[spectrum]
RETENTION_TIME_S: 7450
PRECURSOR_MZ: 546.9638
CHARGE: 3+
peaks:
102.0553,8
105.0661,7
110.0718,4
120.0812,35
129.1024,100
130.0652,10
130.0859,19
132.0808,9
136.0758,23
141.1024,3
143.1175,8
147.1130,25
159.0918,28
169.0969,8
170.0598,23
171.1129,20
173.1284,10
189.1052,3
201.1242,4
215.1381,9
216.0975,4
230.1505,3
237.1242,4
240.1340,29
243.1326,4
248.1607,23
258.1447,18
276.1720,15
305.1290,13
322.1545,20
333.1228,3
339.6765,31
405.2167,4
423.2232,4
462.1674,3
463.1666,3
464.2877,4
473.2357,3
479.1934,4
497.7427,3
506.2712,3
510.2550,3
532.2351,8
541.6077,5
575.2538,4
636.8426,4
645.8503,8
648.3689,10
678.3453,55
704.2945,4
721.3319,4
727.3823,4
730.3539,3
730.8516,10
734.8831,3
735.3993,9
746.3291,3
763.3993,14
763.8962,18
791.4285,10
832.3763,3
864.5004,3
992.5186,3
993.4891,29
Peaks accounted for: 147.1130 = y1+ | 248.1607 = y2+ | 993.4891 = y9+ | 734.8831 = y13++ | 763.3993 = y14++ | 171.1129 = b2+ | 258.1447 = b3+ | 129.1024 = y1-H2O+ | 130.0859 = y1-NH3+ | 240.1340 = b3-H2O+ | 143.1175 = a2+ | 230.1505 = a3+ | 405.2167 = int GSLF | 120.0812 = imm F | 763.8962 = y14++ isotope
Proposed sequence: LGSLFKPTDGFLDTK - good, 90%
Modifications: none
Calculated mass: 1637.8665 Da
Share of listed intensity explained: 45%
Backbone bonds with an ion: 6 of 14
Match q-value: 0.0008
From protein: Vitamin K-dependent protein S (Pros1, Q08761)
Taxon: Mus musculus
Residues whose order the peaks leave open: L4-K6, P7-D13
Another precursor seems to contribute: WYEIEKIPASFEK (3+, m/z 547.28): 423.2232 = y3+ | 479.1934 = b3+ | 510.2550 = y4+ | 678.3453 = y6+ | 791.4285 = y7+

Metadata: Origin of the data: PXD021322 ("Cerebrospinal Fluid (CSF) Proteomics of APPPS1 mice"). The sample was obtained from Mus musculus. The study explores proteome changes in the cerebrospinal fluid of APPPS1 transgenic mice, a model of β-amyloidosis, across age and disease. The aim is to relate cerebrospinal fluid protein changes to disease-state microglia signatures. Experimental condition: material: cerebrospinal fluid; time: adult. The peptides result from digestion with trypsin. The measurements used Q Exactive as the mass spectrometer and HCD for fragmentation.